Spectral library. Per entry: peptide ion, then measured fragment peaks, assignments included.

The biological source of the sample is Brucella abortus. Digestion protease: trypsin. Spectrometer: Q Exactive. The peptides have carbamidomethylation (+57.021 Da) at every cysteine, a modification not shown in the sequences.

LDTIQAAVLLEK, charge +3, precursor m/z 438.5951
129.102	18	y1-H2O
130.087	16	y1-NH3
133.086	83	?
147.113	46	y1
171.113	14	int. AV
177.112	23	?
183.113	12	?
185.165	17	int. VL-CO
187.144	21	int. TI-CO
199.180	40	int. LL-CO
213.161	15	int. VL
215.140	14	int. TI
217.080	13	int. DT
227.175	25	int. LL
229.118	20	b2
242.149	17	int. IQ
258.145	66	y2-H2O
276.155	60	y2
284.197	18	int. AVL
312.155	58	b3-H2O
330.166	57	b3
355.229	21	?
389.240	68	y3
397.243	14	?
415.255	13	?
425.240	19	b4-H2O
502.326	100	y4
505.264	17	?
601.394	88	y5
672.432	37	y6
743.462	19	y7
871.540	13	y8
1219.617	14	?
Reliability: 0.99

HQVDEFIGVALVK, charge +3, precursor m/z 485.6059
120.081	100	Imm-F
129.103	23	y1-H2O
136.076	39	?
147.113	11	y1
169.120	16	?
171.111	6	int. IG
175.119	21	?
185.128	8	int. AL
196.145	13	?
197.129	22	?
199.180	21	?
210.956	29	?
214.155	7	?
215.140	10	?
226.119	7	?
228.134	37	int. QV
235.144	11	?
243.135	6	?
246.182	11	y2
247.111	35	?
266.125	26	b2
288.204	21	?
313.223	7	?
341.218	26	int. IGVA
365.193	7	b3
430.308	7	y4
440.287	7	?
451.267	7	?
477.271	23	?
480.219	22	b4
529.367	7	y5
546.287	29	?
582.296	22	?
586.394	80	y6
598.334	10	?
609.263	57	b5
659.375	11	y12++
699.477	11	y7
727.380	8	?
728.343	9	?
730.417	48	?
745.369	46	?
750.387	9	?
756.330	55	b6
Reliability: 0.99

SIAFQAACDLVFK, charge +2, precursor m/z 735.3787
120.081	40	Imm-F
129.102	5	y1-H2O
147.113	5	y1
165.103	8	?
173.129	100	a2
191.118	25	int. AF-CO
201.124	84	b2
219.113	13	int. AF
227.138	3	?
254.151	4	b3-H2O
259.108	4	?
272.160	65	b3
276.135	16	int. FQ
294.182	32	y2
306.008	3	?
328.189	3	int. DLV
347.156	21	?
389.148	10	int. CDL
391.236	4	a4
393.249	14	y3
401.219	3	b4-H2O
414.636	3	?
418.186	12	?
419.229	4	b4
460.186	10	int. ACDL
499.288	10	?
503.229	3	?
506.336	17	y4
517.264	10	y9-H2O++
529.169	10	?
530.306	7	?
531.227	9	?
559.255	4	?
602.299	3	?
614.264	3	?
621.359	11	y5
630.289	11	?
642.259	9	?
692.389	4	?
740.337	3	?
758.356	3	?
777.357	3	?
781.388	24	y6
812.488	3	?
852.427	45	y7
905.426	4	?
923.468	84	y8
929.469	4	?
930.488	4	?
1033.517	8	y9-H2O
1034.499	29	y9-NH3
1051.529	32	y9
1198.596	23	y10
1269.631	25	y11
1270.618	12	?
Reliability: 0.99

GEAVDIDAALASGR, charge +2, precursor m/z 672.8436
141.066	5	?
143.118	11	int. AV-CO
159.077	12	a2
171.113	6	int. AV
175.119	7	y1
183.239	1	?
187.072	51	b2
201.111	5	?
210.923	6	?
213.087	2	?
215.103	2	int. VD
229.118	1	int. DI
232.141	4	y2
240.097	1	b3-H2O
255.134	1	?
258.109	57	b3
286.140	11	int. AVD
300.154	2	int. EAV
302.146	2	y3-NH3
311.173	2	?
312.156	2	?
319.174	8	y3
329.183	11	a4
344.148	1	int. DID
355.123	2	?
357.175	4	b4
371.191	2	int. IDAA
373.147	6	?
390.211	13	y4
401.168	1	?
415.182	4	int. EAVD
454.192	2	b5-H2O
472.206	5	b5
486.219	5	?
503.294	13	y5
514.257	1	?
540.259	2	?
557.289	1	?
574.332	21	y6
582.361	1	?
585.294	2	b6
645.370	35	y7
743.355	1	?
760.397	62	y8
784.395	1	?
873.481	34	y9
970.499	2	y10-H2O
971.478	2	y10-NH3
988.508	100	y10
1087.575	20	y11
1158.626	9	?
1159.608	6	?
Reliability: 0.99